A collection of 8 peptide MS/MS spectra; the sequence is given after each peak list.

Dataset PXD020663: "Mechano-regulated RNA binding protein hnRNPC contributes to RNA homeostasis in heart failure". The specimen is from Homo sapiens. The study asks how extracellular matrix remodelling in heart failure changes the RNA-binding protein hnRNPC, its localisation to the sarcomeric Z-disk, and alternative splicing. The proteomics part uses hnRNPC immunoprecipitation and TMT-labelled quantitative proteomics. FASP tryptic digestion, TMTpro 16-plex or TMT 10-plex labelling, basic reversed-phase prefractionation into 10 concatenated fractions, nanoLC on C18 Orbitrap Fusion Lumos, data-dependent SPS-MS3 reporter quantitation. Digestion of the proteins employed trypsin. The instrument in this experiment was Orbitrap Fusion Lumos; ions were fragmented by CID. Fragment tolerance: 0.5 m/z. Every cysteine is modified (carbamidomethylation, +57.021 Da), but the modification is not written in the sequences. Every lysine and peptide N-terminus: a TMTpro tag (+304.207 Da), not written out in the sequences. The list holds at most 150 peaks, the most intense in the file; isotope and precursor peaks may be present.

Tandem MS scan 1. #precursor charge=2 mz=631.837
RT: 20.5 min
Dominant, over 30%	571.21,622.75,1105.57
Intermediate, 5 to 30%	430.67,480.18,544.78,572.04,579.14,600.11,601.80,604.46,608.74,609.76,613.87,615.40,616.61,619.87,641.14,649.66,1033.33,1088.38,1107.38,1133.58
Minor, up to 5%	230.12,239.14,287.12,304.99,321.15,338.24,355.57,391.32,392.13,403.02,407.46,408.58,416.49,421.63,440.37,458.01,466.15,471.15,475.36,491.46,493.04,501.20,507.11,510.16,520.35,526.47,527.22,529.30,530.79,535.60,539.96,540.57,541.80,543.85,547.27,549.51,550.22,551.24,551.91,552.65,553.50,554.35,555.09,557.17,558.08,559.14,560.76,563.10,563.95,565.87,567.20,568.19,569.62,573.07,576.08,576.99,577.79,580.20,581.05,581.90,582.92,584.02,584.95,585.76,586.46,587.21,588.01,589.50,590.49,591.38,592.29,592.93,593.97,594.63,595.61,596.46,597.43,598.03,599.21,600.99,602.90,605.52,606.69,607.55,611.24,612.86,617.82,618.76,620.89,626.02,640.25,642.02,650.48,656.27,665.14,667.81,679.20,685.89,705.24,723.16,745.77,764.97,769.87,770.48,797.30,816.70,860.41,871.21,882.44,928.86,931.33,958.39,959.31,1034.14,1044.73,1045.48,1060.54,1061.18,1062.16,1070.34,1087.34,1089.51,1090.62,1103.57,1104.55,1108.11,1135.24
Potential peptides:
1) STETHVER - 98%
Calculated mass: 1261.6587 Da
Marked peaks: 622.75 is prec-H2O^2+, 641.14 is y5, 1088.38 is b7, 480.18 is b6^2+, 871.21 is y7, 860.41 is b5, 723.16 is b4, 959.31 is b6, 1089.51 is b7 isotope, 392.13 is b1, 642.02 is y5 isotope

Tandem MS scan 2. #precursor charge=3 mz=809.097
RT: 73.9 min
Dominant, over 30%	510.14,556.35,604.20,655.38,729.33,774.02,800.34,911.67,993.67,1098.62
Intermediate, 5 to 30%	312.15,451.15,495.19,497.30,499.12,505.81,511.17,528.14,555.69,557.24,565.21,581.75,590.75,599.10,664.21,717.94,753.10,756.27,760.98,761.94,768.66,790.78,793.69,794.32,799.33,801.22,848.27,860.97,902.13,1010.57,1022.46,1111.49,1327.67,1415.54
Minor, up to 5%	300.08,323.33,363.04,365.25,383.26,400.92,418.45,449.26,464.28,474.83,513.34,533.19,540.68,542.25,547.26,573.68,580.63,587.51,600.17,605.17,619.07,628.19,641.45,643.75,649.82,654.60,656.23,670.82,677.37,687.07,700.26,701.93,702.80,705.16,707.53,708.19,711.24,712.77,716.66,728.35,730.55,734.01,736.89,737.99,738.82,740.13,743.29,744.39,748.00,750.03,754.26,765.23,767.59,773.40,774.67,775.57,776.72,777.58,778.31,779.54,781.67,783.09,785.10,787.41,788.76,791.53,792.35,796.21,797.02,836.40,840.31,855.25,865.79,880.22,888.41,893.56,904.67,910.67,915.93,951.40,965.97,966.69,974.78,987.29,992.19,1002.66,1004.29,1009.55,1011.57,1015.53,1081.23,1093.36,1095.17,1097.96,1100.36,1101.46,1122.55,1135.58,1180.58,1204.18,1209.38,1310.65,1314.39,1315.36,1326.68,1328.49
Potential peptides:
1) LDPVAPITSEPPQATPSSNIS - 90%
Calculated mass: 2424.2709 Da
Marked peaks: 1098.62 is y11, 800.34 is b5, 655.38 is b10-H2O^2+, 556.35 is b8^2+, 911.67 is b15^2+, 604.20 is y6, 729.33 is b4, 1327.67 is b10, 860.97 is b14^2+, 505.81 is b7^2+, 664.21 is b10^2+, 801.22 is b5 isotope, 1010.57 is b7, 1415.54 is y14, 1111.49 is b8, 705.16 is y7, 533.19 is b2, 1328.49 is b10 isotope, 605.17 is y6 isotope, 1011.57 is b7 isotope

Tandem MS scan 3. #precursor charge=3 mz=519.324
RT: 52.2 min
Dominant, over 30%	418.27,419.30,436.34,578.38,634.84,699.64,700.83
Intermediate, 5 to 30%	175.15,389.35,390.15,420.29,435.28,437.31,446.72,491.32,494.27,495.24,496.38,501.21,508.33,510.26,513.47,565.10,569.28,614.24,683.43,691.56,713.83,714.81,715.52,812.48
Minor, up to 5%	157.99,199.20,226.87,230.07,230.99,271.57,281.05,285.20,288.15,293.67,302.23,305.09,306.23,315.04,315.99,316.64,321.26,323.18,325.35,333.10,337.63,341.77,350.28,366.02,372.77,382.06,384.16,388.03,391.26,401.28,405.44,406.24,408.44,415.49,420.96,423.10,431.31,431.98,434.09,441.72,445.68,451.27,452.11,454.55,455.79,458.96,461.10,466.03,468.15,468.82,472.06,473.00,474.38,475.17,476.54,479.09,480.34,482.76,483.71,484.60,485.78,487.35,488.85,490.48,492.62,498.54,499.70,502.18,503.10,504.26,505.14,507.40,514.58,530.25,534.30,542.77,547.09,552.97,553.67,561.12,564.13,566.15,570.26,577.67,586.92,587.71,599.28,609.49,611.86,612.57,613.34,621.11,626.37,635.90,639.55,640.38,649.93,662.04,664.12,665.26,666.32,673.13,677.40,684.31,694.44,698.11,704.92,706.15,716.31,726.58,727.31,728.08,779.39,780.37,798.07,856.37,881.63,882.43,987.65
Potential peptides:
1) RGLIENPALLR - 99%
Calculated mass: 1554.9531 Da
Marked peaks: 634.84 is b9^2+, 578.38 is b8^2+, 513.47 is prec-H2O^3+, 691.56 is b10^2+, 494.27 is b6^2+, 569.28 is y5, 683.43 is y6, 501.21 is b2-NH3, 812.48 is y7, 175.15 is y1, 684.31 is y6 isotope, 570.26 is y5 isotope, 502.18 is b2-NH3 isotope, 401.28 is y3, 285.20 is y5^2+

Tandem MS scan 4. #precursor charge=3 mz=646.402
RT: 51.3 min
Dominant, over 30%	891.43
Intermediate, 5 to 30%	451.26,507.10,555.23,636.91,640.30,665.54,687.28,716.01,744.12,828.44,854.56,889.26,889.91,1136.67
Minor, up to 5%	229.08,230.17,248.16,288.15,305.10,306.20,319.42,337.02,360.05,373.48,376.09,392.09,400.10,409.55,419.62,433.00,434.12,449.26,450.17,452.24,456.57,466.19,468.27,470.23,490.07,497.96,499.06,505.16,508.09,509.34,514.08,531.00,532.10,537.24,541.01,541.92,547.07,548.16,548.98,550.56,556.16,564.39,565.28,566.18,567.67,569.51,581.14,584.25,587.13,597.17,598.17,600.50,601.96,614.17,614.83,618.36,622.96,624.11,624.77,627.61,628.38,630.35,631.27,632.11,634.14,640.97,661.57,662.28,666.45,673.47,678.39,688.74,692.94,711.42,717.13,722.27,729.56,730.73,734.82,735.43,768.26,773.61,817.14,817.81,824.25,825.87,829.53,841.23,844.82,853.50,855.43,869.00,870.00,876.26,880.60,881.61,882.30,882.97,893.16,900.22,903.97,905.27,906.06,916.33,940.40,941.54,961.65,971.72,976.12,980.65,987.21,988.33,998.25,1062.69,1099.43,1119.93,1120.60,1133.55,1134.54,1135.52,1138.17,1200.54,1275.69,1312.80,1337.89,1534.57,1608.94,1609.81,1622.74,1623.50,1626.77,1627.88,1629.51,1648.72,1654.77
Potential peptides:
1) SDKGIYTLK - 99%
Calculated mass: 1936.1815 Da
Marked peaks: 716.01 is y7^2+, 555.23 is b5^2+, 640.30 is prec-H2O^3+, 636.91 is b6^2+, 744.12 is b8^2+, 451.26 is y1, 828.44 is y4, 507.10 is b2, 665.54 is y3, 687.28 is b7^2+, 564.39 is y2, 499.06 is b4^2+, 470.23 is b3^2+, 666.45 is y3 isotope, 452.24 is y1 isotope, 508.09 is b2 isotope, 829.53 is y4 isotope, 565.28 is y2 isotope

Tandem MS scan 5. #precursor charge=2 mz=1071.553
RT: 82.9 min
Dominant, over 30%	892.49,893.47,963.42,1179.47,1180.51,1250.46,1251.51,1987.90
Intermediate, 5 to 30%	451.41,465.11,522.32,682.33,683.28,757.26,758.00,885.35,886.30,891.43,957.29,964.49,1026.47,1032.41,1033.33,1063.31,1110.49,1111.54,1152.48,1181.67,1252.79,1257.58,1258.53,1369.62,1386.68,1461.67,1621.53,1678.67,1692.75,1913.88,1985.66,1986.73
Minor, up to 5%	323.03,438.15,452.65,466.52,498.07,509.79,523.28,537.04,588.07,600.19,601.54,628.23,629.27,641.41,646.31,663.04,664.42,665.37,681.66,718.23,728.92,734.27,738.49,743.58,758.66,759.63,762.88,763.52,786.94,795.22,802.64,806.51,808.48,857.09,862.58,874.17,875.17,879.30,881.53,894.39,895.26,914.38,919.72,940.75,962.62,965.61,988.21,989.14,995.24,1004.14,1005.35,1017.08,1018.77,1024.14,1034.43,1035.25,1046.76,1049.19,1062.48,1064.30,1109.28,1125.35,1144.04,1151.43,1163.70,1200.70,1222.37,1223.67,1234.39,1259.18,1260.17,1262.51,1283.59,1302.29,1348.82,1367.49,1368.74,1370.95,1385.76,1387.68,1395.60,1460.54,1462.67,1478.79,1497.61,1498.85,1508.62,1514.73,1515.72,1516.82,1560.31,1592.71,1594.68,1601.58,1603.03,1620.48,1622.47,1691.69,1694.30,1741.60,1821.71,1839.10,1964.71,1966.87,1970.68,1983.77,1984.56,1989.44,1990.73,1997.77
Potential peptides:
1) CYEQFFAPLCAK - 99%
Calculated mass: 2141.0935 Da
Marked peaks: 892.49 is y5, 893.47 is y5 isotope, 1250.46 is b7, 963.42 is y6, 1179.47 is b6, 1110.49 is y7, 885.35 is b4, 964.49 is y6 isotope, 1032.41 is b5, 451.41 is y1, 682.33 is y3, 886.30 is b4 isotope, 1111.54 is y7 isotope, 522.32 is y2, 757.26 is b3, 465.11 is b1, 1257.58 is y8, 683.28 is y3 isotope, 758.00 is y10^2+, 1460.54 is b9, 1514.73 is y10, 523.28 is y2 isotope, 1368.74 is y9-NH3, 629.27 is y8^2+, 1691.69 is b11, 1385.76 is y9, 1592.71 is a10, 1151.43 is a6, 665.37 is y3-NH3, 628.23 is b2

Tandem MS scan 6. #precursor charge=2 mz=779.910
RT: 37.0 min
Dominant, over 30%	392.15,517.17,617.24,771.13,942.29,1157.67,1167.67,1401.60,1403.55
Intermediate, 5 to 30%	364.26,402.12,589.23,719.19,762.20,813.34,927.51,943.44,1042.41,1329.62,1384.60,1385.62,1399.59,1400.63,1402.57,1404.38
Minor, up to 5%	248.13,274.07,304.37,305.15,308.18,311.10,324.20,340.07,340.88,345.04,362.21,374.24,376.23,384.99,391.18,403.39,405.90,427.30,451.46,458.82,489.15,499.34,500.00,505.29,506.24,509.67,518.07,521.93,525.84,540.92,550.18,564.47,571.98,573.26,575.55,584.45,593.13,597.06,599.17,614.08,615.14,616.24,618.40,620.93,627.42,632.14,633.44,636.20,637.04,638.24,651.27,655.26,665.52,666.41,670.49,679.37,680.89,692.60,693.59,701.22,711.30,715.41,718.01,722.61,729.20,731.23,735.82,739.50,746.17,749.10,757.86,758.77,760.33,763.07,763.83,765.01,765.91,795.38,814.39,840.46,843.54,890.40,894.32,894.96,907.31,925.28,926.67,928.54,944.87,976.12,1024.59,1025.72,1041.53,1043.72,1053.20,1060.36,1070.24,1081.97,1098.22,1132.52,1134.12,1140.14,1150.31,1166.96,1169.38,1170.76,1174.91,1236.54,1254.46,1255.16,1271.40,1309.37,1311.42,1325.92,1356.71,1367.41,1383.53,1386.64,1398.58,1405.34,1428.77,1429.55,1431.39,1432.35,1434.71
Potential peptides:
1) SPQPVNDDNIR - 99%
Calculated mass: 1557.8072 Da
Marked peaks: 1167.67 is y10, 392.15 is b1, 942.29 is y8, 617.24 is b3, 771.13 is prec-H2O^2+, 1157.67 is b8, 517.17 is y4, 402.12 is y3, 1042.41 is b7, 1384.60 is b10, 813.34 is b5, 364.26 is a1, 943.44 is y8 isotope, 927.51 is b6, 589.23 is a3, 1385.62 is b10 isotope, 746.17 is y6, 518.07 is y4 isotope, 1271.40 is b9, 1254.46 is b9-NH3, 925.28 is y8-NH3, 632.14 is y5, 814.39 is b5 isotope, 618.40 is b3 isotope, 928.54 is b6 isotope

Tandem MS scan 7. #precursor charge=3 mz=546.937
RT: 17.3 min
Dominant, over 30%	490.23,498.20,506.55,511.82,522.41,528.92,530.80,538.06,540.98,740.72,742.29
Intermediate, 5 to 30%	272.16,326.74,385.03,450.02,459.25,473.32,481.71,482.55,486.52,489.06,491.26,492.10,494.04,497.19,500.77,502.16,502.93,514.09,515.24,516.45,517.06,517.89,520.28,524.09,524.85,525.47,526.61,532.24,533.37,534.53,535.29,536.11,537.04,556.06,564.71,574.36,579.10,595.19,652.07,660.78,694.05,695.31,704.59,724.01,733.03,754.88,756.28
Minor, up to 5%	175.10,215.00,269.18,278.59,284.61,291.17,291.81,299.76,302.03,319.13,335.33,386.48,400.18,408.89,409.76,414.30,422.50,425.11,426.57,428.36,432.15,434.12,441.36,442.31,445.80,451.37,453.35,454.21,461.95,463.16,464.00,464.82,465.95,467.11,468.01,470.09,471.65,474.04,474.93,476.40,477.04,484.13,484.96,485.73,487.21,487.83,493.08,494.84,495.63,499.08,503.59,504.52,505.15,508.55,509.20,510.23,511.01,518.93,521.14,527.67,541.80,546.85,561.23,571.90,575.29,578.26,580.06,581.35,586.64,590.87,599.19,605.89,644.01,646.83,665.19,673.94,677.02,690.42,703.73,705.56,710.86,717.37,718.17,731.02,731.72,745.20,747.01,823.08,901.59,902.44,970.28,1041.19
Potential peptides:
1) HRAFEDEMSGR - 99%
Calculated mass: 1637.7905 Da
Marked peaks: 530.80 is b6^2+, 540.98 is prec-H2O^3+, 579.10 is y5, 733.03 is b10^2+, 595.19 is b7^2+, 660.78 is b8^2+, 450.02 is y4, 704.59 is b9^2+, 473.32 is b5^2+, 724.01 is b10-H2O^2+, 489.06 is b10^3+, 695.31 is b9-H2O^2+, 580.06 is y5 isotope, 442.31 is b1, 175.10 is y1, 319.13 is y3

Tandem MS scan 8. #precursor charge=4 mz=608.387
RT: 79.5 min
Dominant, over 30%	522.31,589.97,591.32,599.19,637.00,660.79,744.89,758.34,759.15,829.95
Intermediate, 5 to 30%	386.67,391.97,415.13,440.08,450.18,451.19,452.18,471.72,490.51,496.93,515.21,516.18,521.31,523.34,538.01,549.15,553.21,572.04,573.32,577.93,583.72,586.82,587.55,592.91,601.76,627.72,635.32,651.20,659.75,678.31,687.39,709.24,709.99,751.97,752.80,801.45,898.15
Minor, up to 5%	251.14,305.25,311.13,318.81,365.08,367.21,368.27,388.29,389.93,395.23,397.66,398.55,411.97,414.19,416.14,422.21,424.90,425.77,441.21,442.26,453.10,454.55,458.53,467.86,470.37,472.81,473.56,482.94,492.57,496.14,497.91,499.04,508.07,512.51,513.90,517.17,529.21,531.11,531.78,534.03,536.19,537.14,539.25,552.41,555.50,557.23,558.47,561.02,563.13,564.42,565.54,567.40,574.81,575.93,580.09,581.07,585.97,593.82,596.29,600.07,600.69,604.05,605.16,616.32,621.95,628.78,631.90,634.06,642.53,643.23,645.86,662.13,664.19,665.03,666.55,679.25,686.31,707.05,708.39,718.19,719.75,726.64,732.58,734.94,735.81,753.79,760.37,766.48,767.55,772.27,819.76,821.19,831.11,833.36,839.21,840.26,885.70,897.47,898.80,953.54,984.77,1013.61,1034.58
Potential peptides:
1) KIEPLEVALGHLAK - 99%
Calculated mass: 2429.5192 Da
Marked peaks: 637.00 is b12^3+, 522.31 is y2, 829.95 is b10^2+, 660.79 is b13^3+, 744.89 is b8^2+, 451.19 is y1, 635.32 is y3, 659.75 is b6^2+, 801.45 is b9^2+, 490.51 is b3^2+, 386.67 is y4^2+, 523.34 is y2 isotope, 709.24 is b7^2+, 452.18 is y1 isotope